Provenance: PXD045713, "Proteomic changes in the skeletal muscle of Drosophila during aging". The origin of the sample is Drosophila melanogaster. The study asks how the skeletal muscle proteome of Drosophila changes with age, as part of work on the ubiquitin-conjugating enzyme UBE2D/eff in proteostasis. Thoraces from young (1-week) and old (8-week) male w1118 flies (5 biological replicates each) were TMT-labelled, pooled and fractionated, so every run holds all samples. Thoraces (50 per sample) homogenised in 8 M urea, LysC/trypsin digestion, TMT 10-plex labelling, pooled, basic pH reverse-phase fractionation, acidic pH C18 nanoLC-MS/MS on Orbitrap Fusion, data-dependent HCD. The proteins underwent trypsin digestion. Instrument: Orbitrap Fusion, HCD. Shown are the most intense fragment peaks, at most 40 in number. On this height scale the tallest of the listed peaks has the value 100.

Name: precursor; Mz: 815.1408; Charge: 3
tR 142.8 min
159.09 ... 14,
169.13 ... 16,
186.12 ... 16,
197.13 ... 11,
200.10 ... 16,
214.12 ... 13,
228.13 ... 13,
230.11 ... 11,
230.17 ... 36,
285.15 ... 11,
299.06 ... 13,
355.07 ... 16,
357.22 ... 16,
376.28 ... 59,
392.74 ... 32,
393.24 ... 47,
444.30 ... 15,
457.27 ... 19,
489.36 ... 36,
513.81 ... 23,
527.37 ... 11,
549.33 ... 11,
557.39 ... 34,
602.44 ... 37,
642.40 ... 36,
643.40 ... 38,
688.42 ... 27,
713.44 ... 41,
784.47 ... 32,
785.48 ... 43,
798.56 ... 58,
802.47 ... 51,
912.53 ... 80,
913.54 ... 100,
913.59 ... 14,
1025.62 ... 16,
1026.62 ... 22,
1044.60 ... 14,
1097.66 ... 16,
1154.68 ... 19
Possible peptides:
  [TMT6plex]-TLLMNLETQAWDPVLLK[TMT6plex], 0.99
Modified residues: a TMT 6/10/11-plex tag on the N-terminus and a TMT 6/10/11-plex tag on K17
Error: +1.8 ppm
Intensity explained: 35%
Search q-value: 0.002
From protein: glycerol kinase (Gk2, Q961K9)
Observed mass: 2442.401 Da
Order not fixed by the main ion series: T1-L2, L6-E7, T8-W11, P13-V14
Assignments: imm. W 159.09; cleaved tag 230.17; y1 376.28; b2 444.30; y2 489.36; b3 557.39; y3 602.44; b4 688.42; y5 798.56; b5 802.47; y6 913.59; b7 1044.60